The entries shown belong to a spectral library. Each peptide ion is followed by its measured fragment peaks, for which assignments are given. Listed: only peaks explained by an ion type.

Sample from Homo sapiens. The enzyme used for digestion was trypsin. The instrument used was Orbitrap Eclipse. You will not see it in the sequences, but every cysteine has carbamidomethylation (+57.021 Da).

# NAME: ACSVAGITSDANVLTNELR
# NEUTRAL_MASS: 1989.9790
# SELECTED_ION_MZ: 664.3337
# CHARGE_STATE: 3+
m/e;int %;assignment
175.119;7;y1
204.080;3;a2
232.075;13;b2
286.103;2;internal TSD-H2O
288.203;8;y2
301.096;7;b3-H2O
304.114;5;internal TSD
315.166;2;internal SVAG
319.107;5;b3
373.214;4;y6 2+
375.151;3;internal TSDA
388.146;2;internal SDAN
400.165;10;b4-H2O
417.245;4;y3
418.175;6;b4
428.250;2;internal NVLT
461.218;2;a5
471.202;3;b5-H2O
489.213;6;b5
528.224;3;b6-H2O
531.288;19;y4
546.234;5;b6
631.323;5;a7
632.336;62;y5
641.307;7;b7-H2O
658.330;4;precursor-H2O 3+
659.318;20;b7
666.841;7;y12 2+
727.408;3;y6-H2O
728.394;3;y6-NH3
742.353;3;b8-H2O
745.420;100;y6
760.365;4;b8
778.904;2;y15-NH3 2+
779.402;2;y15-NH3 2+ M+1
787.411;3;y15 2+
844.488;17;y7
871.953;3;y17-NH3 2+
880.462;3;y17 2+
941.505;2;y8-NH3
958.531;19;y8
962.423;5;b10
1012.542;2;y9-NH3
1015.450;2;b11-H2O
1029.568;8;y9
1033.460;4;b11
1127.571;2;y10-NH3
1129.493;2;b12-H2O
1144.595;6;y10
1147.504;15;b12
1214.603;2;y11-NH3
1231.626;7;y11
1246.572;6;b13
1315.650;2;y12-NH3
1332.674;6;y12
Reliability: 0.99

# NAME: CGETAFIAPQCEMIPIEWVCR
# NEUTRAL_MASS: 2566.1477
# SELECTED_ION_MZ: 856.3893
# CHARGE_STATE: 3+
m/e;int %;assignment
157.134;4;internal IA-CO
175.119;1;y1
183.149;3;internal IP-CO
185.129;2;internal IA
211.144;2;internal IP
226.119;3;internal PQ
290.081;2;internal CE
335.150;3;y2
340.187;3;internal PIE
347.102;3;b3
386.150;3;internal PQC
421.121;2;internal CEM
430.139;1;b4-H2O
434.218;2;y3
448.150;2;b4
480.242;22;y7 2+
501.177;2;b5-H2O
515.192;10;internal PQCE
519.187;4;b5
526.266;1;internal PIEW
536.784;3;y8 2+
620.298;7;y4
646.233;8;internal PQCEM
666.256;7;b6
731.322;3;y5-H2O
749.340;9;y5
759.317;8;internal PQCEMI
761.328;5;b7-H2O
779.339;17;b7
802.360;2;y12-NH3 2+
822.382;2;a8
832.366;5;b8-H2O
850.377;23;b8
859.397;15;y13 2+
862.424;4;y6
894.915;8;y14 2+
959.477;100;y7
1072.561;9;y8
1075.488;2;b10
1203.601;5;y9
1332.644;3;y10
1364.561;5;b12
1492.675;4;y11
1495.601;8;b13
1608.685;6;b14
1717.785;1;y13
Reliability: 0.99

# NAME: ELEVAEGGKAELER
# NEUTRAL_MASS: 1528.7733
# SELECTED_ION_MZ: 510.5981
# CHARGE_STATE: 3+
m/e;int %;assignment
171.113;1;internal VA
173.092;2;internal AE-CO
175.119;5;y1
201.087;3;internal AE
201.123;10;internal EV-CO
215.139;18;a2
225.123;12;b2-H2O
229.118;7;internal EV
243.134;7;b2
354.166;19;b3-H2O
372.176;3;b3
401.724;2;y7 2+
417.246;4;y3
430.235;29;y8 2+
453.234;10;b4-H2O
485.751;11;y9-H2O 2+
494.756;29;y9 2+
521.270;2;y10-H2O 2+
524.271;3;b5-H2O
530.275;100;y10 2+
546.288;4;y4
579.809;46;y11 2+
617.325;11;y5
635.325;16;y12-H2O 2+
644.330;45;y12 2+
700.873;2;y13 2+
802.442;3;y7
859.462;10;y8
988.505;4;y9
1059.542;4;y10
Reliability: 0.99